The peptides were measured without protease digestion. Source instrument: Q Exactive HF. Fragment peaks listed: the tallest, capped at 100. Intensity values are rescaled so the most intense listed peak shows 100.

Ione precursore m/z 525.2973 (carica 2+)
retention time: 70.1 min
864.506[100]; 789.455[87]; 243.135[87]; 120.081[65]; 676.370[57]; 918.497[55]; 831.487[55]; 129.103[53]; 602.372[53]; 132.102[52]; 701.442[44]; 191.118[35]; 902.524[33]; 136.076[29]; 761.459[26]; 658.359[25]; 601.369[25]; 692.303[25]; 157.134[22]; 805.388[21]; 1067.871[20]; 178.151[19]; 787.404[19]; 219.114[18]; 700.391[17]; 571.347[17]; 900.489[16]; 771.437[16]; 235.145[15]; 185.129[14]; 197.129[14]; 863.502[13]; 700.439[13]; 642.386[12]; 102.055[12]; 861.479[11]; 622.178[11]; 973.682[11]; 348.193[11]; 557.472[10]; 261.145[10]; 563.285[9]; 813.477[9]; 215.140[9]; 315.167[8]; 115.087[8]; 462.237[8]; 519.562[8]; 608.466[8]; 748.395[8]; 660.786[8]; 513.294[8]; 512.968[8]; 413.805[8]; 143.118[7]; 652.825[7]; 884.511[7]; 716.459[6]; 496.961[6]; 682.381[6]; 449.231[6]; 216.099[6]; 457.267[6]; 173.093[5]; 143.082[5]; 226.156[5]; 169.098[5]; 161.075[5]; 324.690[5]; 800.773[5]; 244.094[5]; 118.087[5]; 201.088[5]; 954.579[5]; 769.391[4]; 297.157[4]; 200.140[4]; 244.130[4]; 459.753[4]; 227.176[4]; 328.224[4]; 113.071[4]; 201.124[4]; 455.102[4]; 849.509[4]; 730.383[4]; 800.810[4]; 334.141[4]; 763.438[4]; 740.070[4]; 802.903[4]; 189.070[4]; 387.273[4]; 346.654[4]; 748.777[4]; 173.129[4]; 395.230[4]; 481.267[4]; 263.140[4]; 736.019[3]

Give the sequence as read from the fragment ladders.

Precursor m/z 525.2973, charge 2+, neutral mass 1048.580 Da.

From a start of water plus a proton (19.018), the y ions read from the C-terminal end:
y1 132.102: +113.084 = L/I
y2 261.145: +129.043 = E
y ion 716.459: +455.314 = a gap (residues unknown)
y ion 831.487: +115.028 = D
y ion 902.524: +71.037 = A
Mass difference, last y ion to MH+: 147.06 = F

b ions read from the N-terminal end; the starting point is a proton (1.007):
b2 219.114: +218.107 = a gap (could be A + F, in either order)
b3 334.141: +115.027 = D
b4 462.237: +128.096 = K
b5 563.285: +101.048 = T
b6 676.370: +113.085 = L/I
b7 789.455: +113.085 = L/I
b8 918.497: +129.042 = E
Subtract the last b ion from the whole peptide (MH+, less water): 113.08 = L/I

Calculated mass 1048.580 Da; matched peptide FADKTLLEL. The steps do not tell L from I, so the letters chosen there are not shown by the ladders.

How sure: 99%
Explained peaks: 132.102 y1+, 261.145 y2+, 716.459 y6+, 831.487 y7+, 902.524 y8+, 219.114 b2+, 334.141 b3+, 462.237 b4+, 563.285 b5+, 676.370 b6+, 789.455 b7+, 395.230 b7++, 918.497 b8+, 459.753 b8++, 243.135 y2-H2O+, 813.477 y7-H2O+, 884.511 y8-H2O+, 658.359 b6-H2O+, 771.437 b7-H2O+, 900.489 b8-H2O+, 191.118 a2+, 761.459 a7+, 197.129 int TL-H2O, 215.140 int TL, 227.176 int LL, 244.130 int DK, 315.167 int ADK, 328.224 int TLL, 457.267 int TLLE, 102.055 Imm-E, 120.081 Imm-F